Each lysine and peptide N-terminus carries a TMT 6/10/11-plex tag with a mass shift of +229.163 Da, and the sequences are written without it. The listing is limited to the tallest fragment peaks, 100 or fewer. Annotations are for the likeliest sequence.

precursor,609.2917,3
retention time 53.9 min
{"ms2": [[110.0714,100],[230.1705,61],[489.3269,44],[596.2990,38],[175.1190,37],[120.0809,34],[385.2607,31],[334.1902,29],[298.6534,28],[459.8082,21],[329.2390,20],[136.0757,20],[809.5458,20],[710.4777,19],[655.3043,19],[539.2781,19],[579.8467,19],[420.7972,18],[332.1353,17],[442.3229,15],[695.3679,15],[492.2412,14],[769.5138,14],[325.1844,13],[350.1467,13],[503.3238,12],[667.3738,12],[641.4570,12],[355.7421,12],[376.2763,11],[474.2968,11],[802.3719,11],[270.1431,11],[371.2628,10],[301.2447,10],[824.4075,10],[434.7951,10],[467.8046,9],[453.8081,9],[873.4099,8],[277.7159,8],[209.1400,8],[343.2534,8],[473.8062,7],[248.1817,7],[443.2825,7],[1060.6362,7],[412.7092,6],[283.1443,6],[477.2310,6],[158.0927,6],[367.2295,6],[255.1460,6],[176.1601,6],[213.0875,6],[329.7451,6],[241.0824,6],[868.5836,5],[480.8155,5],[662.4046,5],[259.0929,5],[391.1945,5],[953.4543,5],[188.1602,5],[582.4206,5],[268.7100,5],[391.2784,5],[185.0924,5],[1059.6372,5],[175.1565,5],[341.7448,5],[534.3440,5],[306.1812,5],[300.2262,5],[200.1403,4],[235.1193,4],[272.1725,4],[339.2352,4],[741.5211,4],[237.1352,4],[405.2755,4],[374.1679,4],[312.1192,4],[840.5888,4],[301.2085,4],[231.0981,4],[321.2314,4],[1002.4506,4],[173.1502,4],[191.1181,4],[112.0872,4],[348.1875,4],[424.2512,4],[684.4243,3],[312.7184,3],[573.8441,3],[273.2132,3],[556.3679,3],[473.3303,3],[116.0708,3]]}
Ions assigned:
mz,ion
175.12,y1 +R
391.19,y3 +TD
492.24,y4 +T
655.30,y5 +Y
802.37,y6 +F
873.41,y7 +A
1002.45,y8 +E
367.23,b1 +H
424.25,b2 +G
539.28,b3 +D
270.14,b3²⁺
596.30,b4 +G
298.65,b4²⁺
695.37,b5 +V
348.19,b5²⁺
824.41,b6 +E
412.71,b6²⁺
953.45,b7 +E
477.23,b7²⁺
158.09,y1-NH3
374.17,y3-NH3
339.24,a1
667.37,a5
110.07,Imm-H
112.09,Imm-R-NH3
120.08,Imm-F
136.08,Imm-Y
230.17,tag ion
Candidates:
#1 HGDGVEEAFYTTDR	near certain
PTMs: only the fixed ones | Formula: C76[13C]4H117N20[15N]O28 | Calculated mass: 1824.8481 Da | Mass error: +2.8 ppm | Share of listed intensity explained: 44% | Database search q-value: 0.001 | Observed mass: 1824.853 Da | Cleavage: one end was not made by the enzyme | Stretches of unproven order: T12-D13

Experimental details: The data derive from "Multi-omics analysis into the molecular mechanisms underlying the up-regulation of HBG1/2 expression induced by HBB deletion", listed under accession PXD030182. Organism(s): Homo sapiens. Recorded for this sample: strain: HUDEP2; material: cells; mixed conditions: wild type and HBB knockout. Protease used: trypsin. Measured on LTQ Orbitrap (HCD).